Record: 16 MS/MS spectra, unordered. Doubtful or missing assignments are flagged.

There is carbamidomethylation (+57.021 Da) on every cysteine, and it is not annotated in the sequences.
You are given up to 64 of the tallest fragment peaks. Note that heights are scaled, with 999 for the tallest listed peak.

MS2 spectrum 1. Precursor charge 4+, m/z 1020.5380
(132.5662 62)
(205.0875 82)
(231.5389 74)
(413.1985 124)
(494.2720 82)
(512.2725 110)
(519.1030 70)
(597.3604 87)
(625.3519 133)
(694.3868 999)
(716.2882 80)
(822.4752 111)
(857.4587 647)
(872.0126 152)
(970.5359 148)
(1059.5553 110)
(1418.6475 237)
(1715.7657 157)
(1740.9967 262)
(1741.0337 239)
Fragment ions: y6 (694.3868) | y7 +Y (857.4587) | y8 +I (970.5359) | y15^2+ (822.4752) | y16 +P (1740.9967) | b4 (413.1985) | b5 +V (512.2725) | b6 +L (625.3519) | a6 (597.3604)
Possible peptides: {"PSIDVLPPPGPPMEM(+15.99)PLEEPQAPPPPVIGIIYPPPEVR": "30%", "PSIDVLPPPGPPM(+15.99)EMPLEEPQAPPPPVIGIIYPPPEVR": "30%"}
The doubt is over which residue is modified.

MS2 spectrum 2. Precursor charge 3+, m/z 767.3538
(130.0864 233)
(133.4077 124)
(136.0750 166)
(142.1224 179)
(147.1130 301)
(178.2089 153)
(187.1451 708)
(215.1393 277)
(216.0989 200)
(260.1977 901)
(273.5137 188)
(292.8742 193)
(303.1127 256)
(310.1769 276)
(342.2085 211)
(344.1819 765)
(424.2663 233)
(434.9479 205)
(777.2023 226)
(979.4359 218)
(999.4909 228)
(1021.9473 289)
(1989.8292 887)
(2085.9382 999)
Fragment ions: none
Possible peptides: unidentified

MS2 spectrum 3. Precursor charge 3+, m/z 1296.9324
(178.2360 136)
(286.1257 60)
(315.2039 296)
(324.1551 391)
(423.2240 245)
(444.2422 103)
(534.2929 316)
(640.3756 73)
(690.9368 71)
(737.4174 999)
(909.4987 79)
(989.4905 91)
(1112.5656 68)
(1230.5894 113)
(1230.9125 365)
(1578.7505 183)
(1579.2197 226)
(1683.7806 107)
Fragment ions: y3 +PAK (315.2039) | y4 +E (444.2422) | y6 +PV (640.3756) | y7 +P (737.4174) | y9 +TA (909.4987) | int(PPE) (324.1551) | int(PPVE) (423.2240) | int(PPEPI) (534.2929)
Possible peptides: {"EAPPEPIPEEPKPSEQYSPSQEDSESDTAPPVEPAK": "60%"}

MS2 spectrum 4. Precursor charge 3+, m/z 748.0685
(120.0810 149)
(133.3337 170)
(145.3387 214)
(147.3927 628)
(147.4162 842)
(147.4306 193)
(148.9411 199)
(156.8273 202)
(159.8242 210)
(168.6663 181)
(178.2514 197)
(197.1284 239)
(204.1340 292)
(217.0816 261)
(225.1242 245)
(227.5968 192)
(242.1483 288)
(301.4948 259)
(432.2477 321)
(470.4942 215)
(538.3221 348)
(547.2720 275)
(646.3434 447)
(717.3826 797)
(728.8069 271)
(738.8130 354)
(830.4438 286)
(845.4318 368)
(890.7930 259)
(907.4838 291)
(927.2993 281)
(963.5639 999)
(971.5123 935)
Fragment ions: none
Possible peptides: unknown

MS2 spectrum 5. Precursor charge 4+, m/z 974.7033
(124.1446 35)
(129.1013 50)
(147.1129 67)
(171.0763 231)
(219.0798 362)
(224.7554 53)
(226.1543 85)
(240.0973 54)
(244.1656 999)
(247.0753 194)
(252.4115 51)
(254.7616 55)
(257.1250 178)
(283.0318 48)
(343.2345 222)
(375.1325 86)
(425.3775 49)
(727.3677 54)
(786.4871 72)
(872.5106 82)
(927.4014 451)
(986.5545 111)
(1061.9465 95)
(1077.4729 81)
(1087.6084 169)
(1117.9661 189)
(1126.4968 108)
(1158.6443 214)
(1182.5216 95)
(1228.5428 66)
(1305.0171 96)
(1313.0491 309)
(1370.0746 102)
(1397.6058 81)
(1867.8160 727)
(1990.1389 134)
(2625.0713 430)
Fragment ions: y1 +K (147.1129) | y2 +P (244.1656) | y3 +V (343.2345) | y8 (872.5106) | y9 +N (986.5545) | y10 +T (1087.6084) | y11 +A (1158.6443) | b2 +DM (247.0753) | b3 +Q (375.1325) | b9 (927.4014) | b20^2+ (1077.4729) | b25 (2625.0713) | b25^2+ (1313.0491) | y1-H2O (129.1013) | y2-H2O (226.1543) | a2 (219.0798) | int(QQ) (257.1250)
Possible peptides: {"DMQQGGGPRPPPYDDNYAGHDQGNGLATNSTEVLVPK": "90%"}
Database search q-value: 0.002
From protein: Far upstream element-binding protein 3 isoform X1 (LOC113494229, A0A7E5VJ04)
Protein's organism: Trichoplusia ni

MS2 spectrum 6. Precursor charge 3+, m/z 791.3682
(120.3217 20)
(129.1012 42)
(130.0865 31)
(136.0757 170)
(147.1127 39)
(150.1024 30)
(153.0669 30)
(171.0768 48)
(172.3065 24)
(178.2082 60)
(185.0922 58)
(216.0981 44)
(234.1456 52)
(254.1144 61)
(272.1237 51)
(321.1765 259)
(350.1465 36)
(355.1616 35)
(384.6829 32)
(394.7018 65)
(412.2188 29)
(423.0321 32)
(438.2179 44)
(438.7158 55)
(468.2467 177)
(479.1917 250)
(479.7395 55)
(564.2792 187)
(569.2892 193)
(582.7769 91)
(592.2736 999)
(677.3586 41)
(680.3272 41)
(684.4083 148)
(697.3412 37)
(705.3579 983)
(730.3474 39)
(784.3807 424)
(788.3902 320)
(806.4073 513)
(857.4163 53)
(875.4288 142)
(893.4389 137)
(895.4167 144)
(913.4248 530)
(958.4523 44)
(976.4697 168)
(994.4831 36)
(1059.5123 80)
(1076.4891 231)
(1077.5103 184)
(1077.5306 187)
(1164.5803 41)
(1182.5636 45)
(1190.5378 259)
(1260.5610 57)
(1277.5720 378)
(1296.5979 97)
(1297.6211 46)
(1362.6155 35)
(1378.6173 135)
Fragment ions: none
Possible peptides: no peptide assigned

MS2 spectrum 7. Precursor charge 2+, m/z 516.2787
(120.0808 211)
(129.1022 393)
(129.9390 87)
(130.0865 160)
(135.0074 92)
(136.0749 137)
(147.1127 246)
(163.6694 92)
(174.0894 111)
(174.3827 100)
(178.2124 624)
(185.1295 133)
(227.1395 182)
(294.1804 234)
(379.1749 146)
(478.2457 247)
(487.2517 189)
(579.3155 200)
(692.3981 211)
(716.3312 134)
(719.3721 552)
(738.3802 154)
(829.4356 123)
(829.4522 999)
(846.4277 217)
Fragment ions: y1 +K (147.1127) | y2 +F (294.1804) | y5 +DAV (579.3155) | y6 +I (692.3981) | y7 +H (829.4522) | b7 (738.3802) | y1-H2O (129.1022) | y1-NH3 (130.0865) | Imm-F (120.0808)
Possible peptides: {"TTHIDAVFK": "95%"}
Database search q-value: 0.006
From protein: Uncharacterized protein LOC113505506 (LOC113505506, A0A7E5WTC1)
Protein's organism: Trichoplusia ni

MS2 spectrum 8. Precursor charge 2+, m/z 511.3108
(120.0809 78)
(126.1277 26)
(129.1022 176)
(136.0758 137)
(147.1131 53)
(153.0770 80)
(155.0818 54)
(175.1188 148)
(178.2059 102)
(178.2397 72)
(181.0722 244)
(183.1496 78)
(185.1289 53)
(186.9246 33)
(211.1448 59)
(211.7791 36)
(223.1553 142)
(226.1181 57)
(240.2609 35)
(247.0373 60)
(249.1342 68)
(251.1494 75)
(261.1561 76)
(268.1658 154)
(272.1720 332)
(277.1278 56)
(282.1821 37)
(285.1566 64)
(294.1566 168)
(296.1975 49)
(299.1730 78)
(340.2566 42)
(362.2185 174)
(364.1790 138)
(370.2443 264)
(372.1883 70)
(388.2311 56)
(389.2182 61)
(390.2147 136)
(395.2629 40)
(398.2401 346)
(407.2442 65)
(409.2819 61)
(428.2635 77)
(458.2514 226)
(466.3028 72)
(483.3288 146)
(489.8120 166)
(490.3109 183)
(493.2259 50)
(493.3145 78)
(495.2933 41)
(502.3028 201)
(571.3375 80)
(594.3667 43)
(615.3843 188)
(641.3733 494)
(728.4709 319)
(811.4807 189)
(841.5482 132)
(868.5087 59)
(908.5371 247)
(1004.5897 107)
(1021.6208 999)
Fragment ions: none
Possible peptides: no peptide assigned

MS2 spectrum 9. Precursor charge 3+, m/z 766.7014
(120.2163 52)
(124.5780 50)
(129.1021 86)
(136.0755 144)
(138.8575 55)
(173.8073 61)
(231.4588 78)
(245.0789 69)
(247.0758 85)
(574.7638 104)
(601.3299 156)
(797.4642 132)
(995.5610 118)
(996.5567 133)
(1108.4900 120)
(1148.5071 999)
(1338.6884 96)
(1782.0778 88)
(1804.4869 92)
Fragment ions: none
Possible peptides: no confident match

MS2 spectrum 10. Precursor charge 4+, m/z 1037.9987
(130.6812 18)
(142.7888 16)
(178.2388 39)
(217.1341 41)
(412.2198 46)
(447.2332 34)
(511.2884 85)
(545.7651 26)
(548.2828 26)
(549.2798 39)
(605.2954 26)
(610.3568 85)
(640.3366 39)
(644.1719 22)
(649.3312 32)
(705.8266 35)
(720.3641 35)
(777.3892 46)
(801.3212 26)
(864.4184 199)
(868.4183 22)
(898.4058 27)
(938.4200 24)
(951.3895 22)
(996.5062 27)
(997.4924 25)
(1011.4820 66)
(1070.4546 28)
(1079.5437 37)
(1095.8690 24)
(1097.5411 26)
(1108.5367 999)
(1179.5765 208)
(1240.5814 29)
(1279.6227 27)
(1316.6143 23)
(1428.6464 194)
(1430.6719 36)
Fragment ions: y5 (447.2332) | y6 +T (548.2828) | y7 +T (649.3312) | y8 +A (720.3641) | y9 +G (777.3892) | y10 +S (864.4184) | y11 +F (1011.4820) | y12 +P (1108.5367) | y13 +A (1179.5765) | b4 (412.2198) | b5 +V (511.2884) | b6 +V (610.3568) | b9 +EEQ (996.5062) | b10 +T (1097.5411) | b13 +ESD (1428.6464) | y12-H2O^2+ (545.7651) | b10-H2O (1079.5437)
Possible peptides: {"VPSQVVEEQTESDIIFTAETHNM(+15.99)PTAVAPFSGATTGTGGR": "90%"}
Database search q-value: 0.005

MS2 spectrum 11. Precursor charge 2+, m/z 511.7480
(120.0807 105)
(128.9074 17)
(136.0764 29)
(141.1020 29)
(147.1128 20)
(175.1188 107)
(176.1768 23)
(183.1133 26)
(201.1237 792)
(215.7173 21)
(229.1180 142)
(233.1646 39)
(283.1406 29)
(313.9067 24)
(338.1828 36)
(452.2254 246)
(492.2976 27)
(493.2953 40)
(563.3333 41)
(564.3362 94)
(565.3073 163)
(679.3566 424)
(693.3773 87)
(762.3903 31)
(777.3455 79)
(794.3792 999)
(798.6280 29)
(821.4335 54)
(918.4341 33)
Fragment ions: y1 +R (175.1188) | y2 +Y (338.1828) | y3 +N (452.2254) | y4 +L (565.3073) | y5 +N (679.3566) | y6 +D (794.3792) | b2 +DL (229.1180) | y6-NH3 (777.3455) | a2 (201.1237) | Imm-Y (136.0764)
Possible peptides: {"DLDNLNYR": "98%"}
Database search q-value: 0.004

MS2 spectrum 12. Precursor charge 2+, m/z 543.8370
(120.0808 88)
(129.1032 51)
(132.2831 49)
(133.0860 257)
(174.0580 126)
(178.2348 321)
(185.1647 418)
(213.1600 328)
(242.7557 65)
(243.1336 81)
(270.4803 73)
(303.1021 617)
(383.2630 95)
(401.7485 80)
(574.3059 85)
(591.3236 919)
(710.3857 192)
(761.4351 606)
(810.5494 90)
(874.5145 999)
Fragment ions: y5 (591.3236) | y7 +GI (761.4351) | y8 +L (874.5145) | b2 +LV (213.1600) | b4 +LG (383.2630) | y5-NH3 (574.3059) | a2 (185.1647) | Imm-F (120.0808)
Possible peptides: {"LVLGIPTFAR": "85%"}
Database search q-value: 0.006
From protein: Chitinase-like protein EN03 isoform X1 (LOC113493944, A0A7E5VHL1)
Protein's organism: Trichoplusia ni

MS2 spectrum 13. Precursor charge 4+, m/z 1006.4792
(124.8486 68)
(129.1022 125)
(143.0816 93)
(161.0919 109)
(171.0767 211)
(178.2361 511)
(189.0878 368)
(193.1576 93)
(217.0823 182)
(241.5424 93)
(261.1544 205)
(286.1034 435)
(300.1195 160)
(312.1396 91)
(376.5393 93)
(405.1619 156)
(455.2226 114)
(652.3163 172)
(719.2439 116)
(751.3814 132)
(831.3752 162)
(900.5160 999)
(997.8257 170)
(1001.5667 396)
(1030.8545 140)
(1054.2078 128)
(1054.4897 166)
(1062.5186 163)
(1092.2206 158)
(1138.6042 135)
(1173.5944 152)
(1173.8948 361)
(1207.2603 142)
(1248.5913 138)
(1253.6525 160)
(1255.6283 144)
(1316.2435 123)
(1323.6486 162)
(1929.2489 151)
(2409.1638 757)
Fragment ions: y2 +NK (261.1544) | y8 (900.5160) | y9 +T (1001.5667) | y10 +H (1138.6042) | y11 +D (1253.6525) | y20^3+ (751.3814) | y24^2+ (1323.6486) | b2 +ST (189.0878) | b4 +DT (405.1619) | y1-H2O (129.1022) | b2-H2O (171.0767) | b3-H2O (286.1034) | a2 (161.0919) | int(TD) (217.0823)
Possible peptides: {"STDTTDELAVNTEHVASEGVELDDLQDHTPVTTQLNK": "90%"}
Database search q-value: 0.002
From protein: UDP-N-acetylglucosamine transporter isoform X1 (LOC113508316, A0A7E5X3V8)
Protein's organism: Trichoplusia ni

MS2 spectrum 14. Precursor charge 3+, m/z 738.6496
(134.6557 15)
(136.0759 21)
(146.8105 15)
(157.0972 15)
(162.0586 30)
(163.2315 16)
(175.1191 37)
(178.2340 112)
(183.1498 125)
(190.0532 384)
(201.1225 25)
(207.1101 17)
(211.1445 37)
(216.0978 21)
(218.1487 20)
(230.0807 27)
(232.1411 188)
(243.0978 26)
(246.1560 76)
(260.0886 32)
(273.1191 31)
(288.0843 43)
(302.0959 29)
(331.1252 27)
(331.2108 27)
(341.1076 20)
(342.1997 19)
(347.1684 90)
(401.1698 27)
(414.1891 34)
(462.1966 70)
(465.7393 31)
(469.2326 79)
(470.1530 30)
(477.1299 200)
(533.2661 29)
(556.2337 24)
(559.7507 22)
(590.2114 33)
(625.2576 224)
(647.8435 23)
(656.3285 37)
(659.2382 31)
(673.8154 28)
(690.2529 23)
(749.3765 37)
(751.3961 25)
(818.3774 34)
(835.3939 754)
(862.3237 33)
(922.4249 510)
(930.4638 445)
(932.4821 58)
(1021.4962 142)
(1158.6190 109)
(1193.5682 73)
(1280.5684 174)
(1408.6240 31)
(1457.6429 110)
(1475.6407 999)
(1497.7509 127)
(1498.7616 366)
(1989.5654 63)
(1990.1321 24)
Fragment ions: none
Possible peptides: unidentified

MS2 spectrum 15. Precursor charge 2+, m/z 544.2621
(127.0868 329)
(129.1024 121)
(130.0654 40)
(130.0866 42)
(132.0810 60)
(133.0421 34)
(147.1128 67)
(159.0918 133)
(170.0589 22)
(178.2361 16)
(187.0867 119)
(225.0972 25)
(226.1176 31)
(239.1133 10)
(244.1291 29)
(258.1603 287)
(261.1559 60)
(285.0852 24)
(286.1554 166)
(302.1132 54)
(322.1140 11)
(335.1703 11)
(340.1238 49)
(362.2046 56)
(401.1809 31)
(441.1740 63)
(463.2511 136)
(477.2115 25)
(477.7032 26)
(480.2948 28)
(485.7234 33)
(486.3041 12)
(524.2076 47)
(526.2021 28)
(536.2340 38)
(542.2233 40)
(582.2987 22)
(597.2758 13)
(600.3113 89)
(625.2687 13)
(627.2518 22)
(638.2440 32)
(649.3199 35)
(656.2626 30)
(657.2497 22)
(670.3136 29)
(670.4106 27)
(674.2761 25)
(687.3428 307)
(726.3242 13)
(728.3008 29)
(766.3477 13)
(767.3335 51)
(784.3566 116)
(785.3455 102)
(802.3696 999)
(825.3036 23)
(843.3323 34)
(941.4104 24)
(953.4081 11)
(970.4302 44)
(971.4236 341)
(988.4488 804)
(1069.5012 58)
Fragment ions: none
Possible peptides: unidentified

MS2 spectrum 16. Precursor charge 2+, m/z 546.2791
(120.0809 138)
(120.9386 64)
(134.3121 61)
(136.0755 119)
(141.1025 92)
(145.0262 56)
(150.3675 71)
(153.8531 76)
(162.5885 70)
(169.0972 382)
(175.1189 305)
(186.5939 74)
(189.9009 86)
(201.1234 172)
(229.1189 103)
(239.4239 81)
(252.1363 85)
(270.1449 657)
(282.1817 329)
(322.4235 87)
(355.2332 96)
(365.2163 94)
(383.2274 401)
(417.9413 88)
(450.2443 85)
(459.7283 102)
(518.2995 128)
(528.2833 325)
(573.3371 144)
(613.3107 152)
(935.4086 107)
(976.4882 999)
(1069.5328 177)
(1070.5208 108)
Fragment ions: none
Possible peptides: no reliable match

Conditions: Organisms in this study: Spodoptera frugiperda and Trichoplusia ni. Protease: trypsin. The software merged each recognised isotope cluster into one peak at charge 1.